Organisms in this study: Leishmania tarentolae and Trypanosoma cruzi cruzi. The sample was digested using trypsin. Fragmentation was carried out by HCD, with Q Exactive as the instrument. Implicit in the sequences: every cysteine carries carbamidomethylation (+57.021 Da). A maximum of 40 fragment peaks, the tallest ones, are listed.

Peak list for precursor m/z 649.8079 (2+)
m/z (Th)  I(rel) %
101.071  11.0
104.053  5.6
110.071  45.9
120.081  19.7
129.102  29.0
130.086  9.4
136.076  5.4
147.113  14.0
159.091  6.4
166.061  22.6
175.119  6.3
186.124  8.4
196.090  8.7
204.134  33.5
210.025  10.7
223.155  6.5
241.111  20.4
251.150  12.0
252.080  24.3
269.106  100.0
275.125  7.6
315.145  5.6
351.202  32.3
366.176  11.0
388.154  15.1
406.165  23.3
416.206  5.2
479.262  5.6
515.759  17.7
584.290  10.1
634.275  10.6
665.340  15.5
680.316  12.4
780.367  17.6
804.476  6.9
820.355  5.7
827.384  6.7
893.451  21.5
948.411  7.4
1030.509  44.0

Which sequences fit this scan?
1) MHHLDWQFGK [0.99]

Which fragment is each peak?
y1 = 147.113, y2 = 204.134, y3 = 351.202, y4 = 479.262, y5 = 665.340, y6 = 780.367, y7 = 893.451, y8 = 1030.509, y8^2 = 515.759, y9^2 = 584.290, b2 = 269.106, b3 = 406.165, b5 = 634.275, b6 = 820.355, b7 = 948.411, y1-H2O = 129.102, y1-NH3 = 130.086, y2-H2O = 186.124, b3-H2O = 388.154, a2 = 241.111, HL-CO internal = 223.155, HL internal = 251.150, HH internal = 275.125, WQ internal = 315.145, HLD internal = 366.176, immonium Q = 101.071, immonium M = 104.053, immonium H = 110.071, immonium F = 120.081, immonium W = 159.091

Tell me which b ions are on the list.
b2, b3, b5, b6 and b7.

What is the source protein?
Uncharacterized protein (LtaPh_3662100, A0A640KXH3, Leishmania tarentolae), residues 261 to 270; the same sequence is also encoded elsewhere (other genes: 4).

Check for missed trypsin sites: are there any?
Missed sites: 0.

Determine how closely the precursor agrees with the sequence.
The theoretical value, m/z 649.8086, yields a relative error of -1.0 ppm.